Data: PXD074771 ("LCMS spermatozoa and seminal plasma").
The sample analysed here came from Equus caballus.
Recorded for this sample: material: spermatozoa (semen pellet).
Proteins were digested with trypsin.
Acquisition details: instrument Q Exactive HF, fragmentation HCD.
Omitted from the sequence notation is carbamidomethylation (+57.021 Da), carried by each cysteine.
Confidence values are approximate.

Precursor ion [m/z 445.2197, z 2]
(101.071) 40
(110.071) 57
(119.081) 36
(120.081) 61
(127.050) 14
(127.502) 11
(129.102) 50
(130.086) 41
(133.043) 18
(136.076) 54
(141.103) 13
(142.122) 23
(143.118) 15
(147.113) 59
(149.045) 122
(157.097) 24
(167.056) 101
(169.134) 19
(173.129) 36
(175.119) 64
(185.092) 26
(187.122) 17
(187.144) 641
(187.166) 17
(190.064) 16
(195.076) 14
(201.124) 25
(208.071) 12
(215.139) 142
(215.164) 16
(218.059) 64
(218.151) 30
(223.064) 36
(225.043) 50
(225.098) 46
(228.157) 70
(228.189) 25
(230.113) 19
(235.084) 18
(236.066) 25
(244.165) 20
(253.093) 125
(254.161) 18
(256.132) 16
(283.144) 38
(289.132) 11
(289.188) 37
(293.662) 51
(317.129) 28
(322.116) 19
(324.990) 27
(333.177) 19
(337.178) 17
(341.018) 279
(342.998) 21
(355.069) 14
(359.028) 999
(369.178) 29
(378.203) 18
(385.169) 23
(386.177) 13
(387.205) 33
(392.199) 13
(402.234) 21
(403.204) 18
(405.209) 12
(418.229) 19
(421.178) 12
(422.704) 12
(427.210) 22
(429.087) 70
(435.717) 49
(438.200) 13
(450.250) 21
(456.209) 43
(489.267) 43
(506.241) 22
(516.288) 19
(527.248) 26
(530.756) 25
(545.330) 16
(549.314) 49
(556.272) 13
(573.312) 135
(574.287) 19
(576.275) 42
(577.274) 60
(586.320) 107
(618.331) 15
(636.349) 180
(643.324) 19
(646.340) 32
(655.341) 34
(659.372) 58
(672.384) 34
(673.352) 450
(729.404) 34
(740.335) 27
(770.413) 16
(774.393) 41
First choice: CGVGINNR
Confidence: 0.90
Mods: only the fixed ones | Molecular formula: C34H60N14O12S | Theoretical neutral mass: 888.4236 Da | Explained intensity: 8% | Bonds covered: 6 of 7 | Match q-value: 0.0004 | Source protein: Polymeric immunoglobulin receptor (PIGR, A0A9L0T780) | Species: Equus caballus | Measured neutral mass: 888.425 Da | Residues the ladder does not order: none
Fragment annotation:
mz,ion
133.04,a1
175.12,y1
190.06,a2
218.06,b2
289.13,a3
317.13,b3
386.18,y3-NH3
403.20,y3
516.29,y4
573.31,y5
655.34,y6-NH3
672.38,y6
729.40,y7